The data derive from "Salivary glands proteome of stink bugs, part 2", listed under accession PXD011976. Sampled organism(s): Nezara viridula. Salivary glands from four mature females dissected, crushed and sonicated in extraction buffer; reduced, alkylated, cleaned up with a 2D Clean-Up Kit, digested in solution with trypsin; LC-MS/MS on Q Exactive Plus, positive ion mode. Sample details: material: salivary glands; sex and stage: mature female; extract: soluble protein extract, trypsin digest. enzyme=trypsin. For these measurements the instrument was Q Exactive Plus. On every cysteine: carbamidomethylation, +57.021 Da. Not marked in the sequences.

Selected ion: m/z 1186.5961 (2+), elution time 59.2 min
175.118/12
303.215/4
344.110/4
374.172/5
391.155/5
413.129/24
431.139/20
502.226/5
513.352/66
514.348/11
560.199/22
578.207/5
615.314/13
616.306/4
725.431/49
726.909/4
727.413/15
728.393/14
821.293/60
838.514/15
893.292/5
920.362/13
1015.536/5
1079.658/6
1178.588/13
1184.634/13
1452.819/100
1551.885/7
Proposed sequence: [+42.0106]-ADDSFNEVPFEQLLPDPIKR
How sure: 99%
Monoisotopic mass: 2371.1696 Da | Explained intensity: 86% | Bonds covered: 11 of 19
Fragment matches:
1452.819	y12
513.352	y4
821.293	b7
725.431	y6
413.129	b4-H2O
560.199	b5-H2O
431.139	b4
838.514	y7
728.393	int PFEQLL
615.314	int PFEQL
920.362	b8
175.118	y1
1551.885	y13
1079.658	y9
578.207	b5
374.172	int PFE
502.226	int PFEQ
344.110	b3
726.909	y12^2
303.215	y2